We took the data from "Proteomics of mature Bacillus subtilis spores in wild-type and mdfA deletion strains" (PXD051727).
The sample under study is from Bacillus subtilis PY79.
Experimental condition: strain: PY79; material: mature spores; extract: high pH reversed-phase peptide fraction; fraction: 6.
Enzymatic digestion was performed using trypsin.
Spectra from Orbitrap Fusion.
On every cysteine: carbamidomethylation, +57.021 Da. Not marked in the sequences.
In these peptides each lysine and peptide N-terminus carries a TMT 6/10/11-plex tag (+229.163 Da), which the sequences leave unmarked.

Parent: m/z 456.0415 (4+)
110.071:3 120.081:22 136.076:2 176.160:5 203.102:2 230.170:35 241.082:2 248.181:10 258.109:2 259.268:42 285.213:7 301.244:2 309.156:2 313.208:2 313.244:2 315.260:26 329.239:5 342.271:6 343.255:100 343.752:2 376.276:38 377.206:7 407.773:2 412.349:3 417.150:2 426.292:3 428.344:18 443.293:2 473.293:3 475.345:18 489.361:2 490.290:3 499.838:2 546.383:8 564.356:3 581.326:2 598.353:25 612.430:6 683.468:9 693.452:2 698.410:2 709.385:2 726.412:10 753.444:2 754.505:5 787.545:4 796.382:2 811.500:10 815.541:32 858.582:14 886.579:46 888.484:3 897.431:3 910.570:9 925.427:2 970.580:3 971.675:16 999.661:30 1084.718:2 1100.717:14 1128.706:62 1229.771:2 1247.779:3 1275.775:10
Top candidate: KVEAIEFAVK
Match probability: 98%
Competing matches: none
Molecular formula: C77[13C]12H148N15[15N]3O21
Calculated mass: 1820.1380 Da
Precursor error: -0.6 ppm
Intensity explained: 47%
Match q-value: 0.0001
From protein: Putative pyruvate, phosphate dikinase regulatory protein (yqfL, P54470)
Measured neutral mass: 1820.137 Da
Stretches of unproven order: K1-V2
Assignments: 120.08 is imm F, 230.17 is whole tag, 343.75 is b2++, 376.28 is y1, 475.35 is y2, 546.38 is y3, 693.45 is y4, 787.55 is a3, 815.54 is b3, 858.58 is a4, 886.58 is b4, 999.66 is b5, 1100.72 is a6, 1128.71 is b6, 1247.78 is a7, 1275.78 is b7